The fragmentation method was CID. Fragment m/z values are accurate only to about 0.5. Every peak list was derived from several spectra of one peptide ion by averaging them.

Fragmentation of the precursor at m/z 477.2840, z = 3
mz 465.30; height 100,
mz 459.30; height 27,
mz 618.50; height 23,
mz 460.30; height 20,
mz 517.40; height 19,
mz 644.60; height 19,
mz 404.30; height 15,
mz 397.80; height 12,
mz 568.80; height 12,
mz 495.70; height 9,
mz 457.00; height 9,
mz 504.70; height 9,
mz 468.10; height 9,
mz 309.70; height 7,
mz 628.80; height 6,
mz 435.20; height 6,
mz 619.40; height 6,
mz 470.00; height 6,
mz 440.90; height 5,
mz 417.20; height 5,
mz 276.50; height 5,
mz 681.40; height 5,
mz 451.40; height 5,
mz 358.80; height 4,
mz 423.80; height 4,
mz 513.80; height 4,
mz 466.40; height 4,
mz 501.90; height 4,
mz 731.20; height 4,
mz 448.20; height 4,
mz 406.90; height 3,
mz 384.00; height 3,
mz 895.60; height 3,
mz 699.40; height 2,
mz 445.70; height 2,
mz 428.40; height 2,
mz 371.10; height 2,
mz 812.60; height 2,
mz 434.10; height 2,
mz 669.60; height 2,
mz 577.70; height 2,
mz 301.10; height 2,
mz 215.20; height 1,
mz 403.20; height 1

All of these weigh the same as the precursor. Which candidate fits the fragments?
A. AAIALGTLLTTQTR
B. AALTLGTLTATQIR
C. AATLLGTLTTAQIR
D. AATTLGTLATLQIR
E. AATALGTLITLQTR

Choice E, AATALGTLITLQTR. For the b and y ions, the match counts are 5 for A, 4 for B, 3 for C, 1 for D and 11 for E.

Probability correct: 99%
Peak assignments: 397.80 b(9)-18^2, 404.30 y(3), 406.90 b(9)^2, 428.40 b(5), 501.90 y(9)^2, 517.40 y(4), 568.80 b(12)-18^2, 618.50 y(5), 619.40 y(5) iso1, 644.60 y(12)^2, 699.40 b(8), 812.60 b(9), 895.60 b(10)-18